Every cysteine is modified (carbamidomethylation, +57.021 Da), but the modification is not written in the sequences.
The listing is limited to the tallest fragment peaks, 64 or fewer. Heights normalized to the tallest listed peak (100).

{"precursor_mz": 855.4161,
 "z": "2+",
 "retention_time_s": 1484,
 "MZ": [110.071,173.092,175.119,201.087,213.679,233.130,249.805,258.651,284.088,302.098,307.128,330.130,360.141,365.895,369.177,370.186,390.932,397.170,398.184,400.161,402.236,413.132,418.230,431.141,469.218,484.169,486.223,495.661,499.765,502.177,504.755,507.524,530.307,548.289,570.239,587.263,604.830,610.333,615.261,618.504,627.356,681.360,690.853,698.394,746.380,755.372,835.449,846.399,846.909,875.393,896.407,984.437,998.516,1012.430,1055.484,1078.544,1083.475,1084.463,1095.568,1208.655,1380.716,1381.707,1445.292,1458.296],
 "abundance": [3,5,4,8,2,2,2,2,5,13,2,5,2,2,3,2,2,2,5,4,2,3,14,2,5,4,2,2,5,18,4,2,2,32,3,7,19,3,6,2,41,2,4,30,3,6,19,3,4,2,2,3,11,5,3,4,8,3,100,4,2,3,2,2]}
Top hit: AEEGDIPYHAPQQVR
Confidence: 0.99
PTMs: none | Elemental formula: C74H112N22O25 | Calculated mass: 1708.8169 Da | Error: +0.4 ppm | Intensity explained: 86% | Order taken from the database: A1-E2, G4-D5, Q12-V14
Labelled peaks:
1095.568: y9
627.356: y5
548.289: y9^2
698.394: y6
835.449: y7
604.830: y10^2
502.177: b5
418.230: y7^2
302.098: int(EGD)
998.516: y8
201.087: b2
1083.475: b10
587.263: a6
755.372: y13^2
615.261: b6
398.184: int(PYH)
284.088: int(EGD-H2O)
330.130: b3
1012.430: b9
173.092: a2
499.765: y8^2
469.218: int(PYHA)
846.909: precursor-NH3^2
1208.655: y10
1078.544: y9-NH3
690.853: y12^2
175.119: y1
484.169: b5-H2O
610.333: y5-NH3
110.071: imm H
1055.484: a10
984.437: a9
431.141: int(EEGD)
530.307: y4

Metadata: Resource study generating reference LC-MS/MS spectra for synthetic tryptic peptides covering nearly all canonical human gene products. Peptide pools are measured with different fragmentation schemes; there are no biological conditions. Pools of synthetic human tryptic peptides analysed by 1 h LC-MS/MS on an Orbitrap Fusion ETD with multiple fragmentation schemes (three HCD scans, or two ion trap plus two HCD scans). Sample details: run type: standard. Method used for fragmentation: HCD. Material: synthetic peptides.